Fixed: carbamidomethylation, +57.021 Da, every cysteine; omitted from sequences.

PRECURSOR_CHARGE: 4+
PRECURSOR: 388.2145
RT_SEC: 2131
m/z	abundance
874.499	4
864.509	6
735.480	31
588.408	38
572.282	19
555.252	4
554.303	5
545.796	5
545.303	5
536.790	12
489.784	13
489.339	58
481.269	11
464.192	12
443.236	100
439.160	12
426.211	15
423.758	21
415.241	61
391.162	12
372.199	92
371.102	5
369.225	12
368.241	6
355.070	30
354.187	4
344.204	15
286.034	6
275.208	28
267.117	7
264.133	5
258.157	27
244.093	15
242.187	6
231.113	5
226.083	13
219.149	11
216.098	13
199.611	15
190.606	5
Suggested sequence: RTNAENEFVTIKK
Confidence in the match: 90%
Modified residues: none | Molecular formula: C67H112N20O22 | Error: +1.9 ppm | Intensity explained: 81% | Bonds covered: 9 of 12
Peak identities:
- 216.098: int. TN
- 226.083: int. EN-H2O
- 242.187: int. IK
- 244.093: int. EN
- 258.157: b2
- 275.208: y2
- 344.204: a3
- 354.187: b3-H2O
- 368.241: y6++
- 372.199: b3
- 391.162: int. NEF
- 415.241: a4
- 423.758: y7-H2O++
- 426.211: b4-NH3
- 443.236: b4
- 481.269: y8-NH3++
- 489.339: y4
- 489.784: y8++
- 545.303: y9-H2O++
- 545.796: y9-NH3++
- 554.303: y9++
- 555.252: b5-NH3
- 572.282: b5
- 588.408: y5
- 735.480: y6
- 864.509: y7

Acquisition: The biological material was derived from Homo sapiens. The sample: material: cerebrospinal fluid microvesicles. Proteins were digested with trypsin. The technique used to fragment the peptides was HCD.